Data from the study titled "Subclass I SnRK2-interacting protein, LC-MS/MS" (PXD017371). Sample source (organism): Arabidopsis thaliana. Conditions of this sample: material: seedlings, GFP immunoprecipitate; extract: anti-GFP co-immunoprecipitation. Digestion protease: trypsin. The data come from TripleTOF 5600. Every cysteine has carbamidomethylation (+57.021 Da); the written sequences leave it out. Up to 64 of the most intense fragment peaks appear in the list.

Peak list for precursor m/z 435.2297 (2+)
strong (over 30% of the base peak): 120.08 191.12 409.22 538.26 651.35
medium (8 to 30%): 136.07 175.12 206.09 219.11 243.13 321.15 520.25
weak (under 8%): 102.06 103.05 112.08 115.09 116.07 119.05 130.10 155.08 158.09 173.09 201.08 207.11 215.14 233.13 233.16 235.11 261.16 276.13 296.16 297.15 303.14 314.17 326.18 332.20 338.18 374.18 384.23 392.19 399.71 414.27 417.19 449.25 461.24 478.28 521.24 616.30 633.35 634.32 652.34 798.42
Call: AFIEAYR
Confidence: 0.99
Molecular formula: C41H60N10O11
Mass error: +0.6 ppm
Intensity explained: 89%
Cleavages seen: 6 of 6
Precursor neutral mass: 868.445 Da
Residues the ladder does not order: none
Interpreted peaks: 102.06 is imm(E); 120.08 is imm(F); 136.07 is imm(Y); 175.12 is y1; 191.12 is a2; 207.11 is internal-AY-CO; 219.11 is b2; 233.16 is internal-FI-CO; 235.11 is internal-AY; 243.13 is internal-IE; 261.16 is internal-FI; 296.16 is internal-IEA-H2O; 314.17 is internal-IEA; 321.15 is y2-NH3; 326.18 is y5²⁺; 332.20 is b3; 338.18 is y2; 392.19 is y3-NH3; 399.71 is y6²⁺; 409.22 is y3; 461.24 is b4; 520.25 is y4-H2O; 521.24 is y4-NH3; 538.26 is y4; 633.35 is y5-H2O; 634.32 is y5-NH3; 651.35 is y5; 798.42 is y6